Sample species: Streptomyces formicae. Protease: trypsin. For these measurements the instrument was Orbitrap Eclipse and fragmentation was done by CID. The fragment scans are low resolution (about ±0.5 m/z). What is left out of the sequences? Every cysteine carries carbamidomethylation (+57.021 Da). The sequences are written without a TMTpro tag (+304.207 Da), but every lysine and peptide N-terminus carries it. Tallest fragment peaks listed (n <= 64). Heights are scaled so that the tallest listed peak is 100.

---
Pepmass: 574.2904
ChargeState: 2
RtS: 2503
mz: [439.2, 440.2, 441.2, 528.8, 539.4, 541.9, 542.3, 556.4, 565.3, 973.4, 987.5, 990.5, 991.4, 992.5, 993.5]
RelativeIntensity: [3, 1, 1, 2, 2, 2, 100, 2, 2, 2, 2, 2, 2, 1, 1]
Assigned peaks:
- 973.4: b(6)
- 565.3: precursor-H2O^2+
Ranking: {"M(+15.99)SAFSER": "90%"}
PTMs: oxidation on M1 | Molecular formula: C42[13C]7H79N11[15N]2O16S | Precursor error: -0.1 ppm | Explained intensity: 3% | Bond coverage: 1 of 6 | Protein: Glucose-6-phosphate isomerase (pgi, A0A291Q622)